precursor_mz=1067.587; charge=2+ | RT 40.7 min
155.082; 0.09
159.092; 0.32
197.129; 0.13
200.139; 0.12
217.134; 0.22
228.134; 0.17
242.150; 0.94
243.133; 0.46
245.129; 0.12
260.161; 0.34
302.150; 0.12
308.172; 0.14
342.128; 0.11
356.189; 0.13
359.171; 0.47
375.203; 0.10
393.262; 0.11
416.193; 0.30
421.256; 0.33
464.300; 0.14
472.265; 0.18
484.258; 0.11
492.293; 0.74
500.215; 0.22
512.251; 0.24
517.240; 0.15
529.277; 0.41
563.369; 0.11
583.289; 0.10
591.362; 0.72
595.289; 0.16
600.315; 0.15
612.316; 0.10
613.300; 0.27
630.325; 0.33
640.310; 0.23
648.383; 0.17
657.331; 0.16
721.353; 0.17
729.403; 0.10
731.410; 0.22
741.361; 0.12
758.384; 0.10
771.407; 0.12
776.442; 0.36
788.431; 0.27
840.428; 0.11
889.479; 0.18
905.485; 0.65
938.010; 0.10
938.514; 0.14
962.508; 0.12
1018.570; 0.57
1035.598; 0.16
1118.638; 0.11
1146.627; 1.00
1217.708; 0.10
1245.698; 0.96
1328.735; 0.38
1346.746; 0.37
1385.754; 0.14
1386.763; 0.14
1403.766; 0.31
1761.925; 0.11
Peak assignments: internal GP (155.08) | internal QV-CO (200.14) | internal PF-CO (217.13) | internal QV (228.13) | y2-H2O (242.15) | y2-NH3 (243.13) | internal PF (245.13) | y2 (260.16) | internal GPF (302.15) | internal VHA (308.17) | internal PFN (359.17) | internal FNL (375.20) | a4 (393.26) | internal GPFN (416.19) | b4 (421.26) | a5 (464.30) | b5 (492.29) | a6 (563.37) | b6 (591.36) | internal PFNLQ (600.32) | b7 (648.38) | y6 (731.41) | y7-NH3 (771.41) | b8 (776.44) | y7 (788.43) | y8 (889.48) | b9 (905.49) | b18++ (938.01) | b18++ isotope (938.51) | b10 (1018.57) | a11 (1118.64) | b11 (1146.63) | a12 (1217.71) | b12 (1245.70) | b13-H2O (1328.74) | b13 (1346.75) | b14-H2O (1385.75) | b14-H2O isotope (1386.76) | b14 (1403.77) | b17 (1761.93)
Plausible peptides: {"AIVHAVGQELQVTGPFNLQL": 0.99}
Molecular formula: C97H156N26O28
Monoisotopic mass: 2133.1582 Da
Bonds covered: 13 of 19
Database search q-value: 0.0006
Protein: Multifunctional protein CAD (CAD, P27708)
Residues: 1184-1203
Organism: Homo sapiens

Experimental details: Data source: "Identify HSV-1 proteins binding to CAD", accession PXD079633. Taxonomy: Homo sapiens. Sample details: strain: HEK293T; material: cell lysate; genotype: overexpression of Flag-tagged CAD; treatment: HSV-1 infection. Proteins were cut into peptides with trypsin. Acquired on Q Exactive with HCD.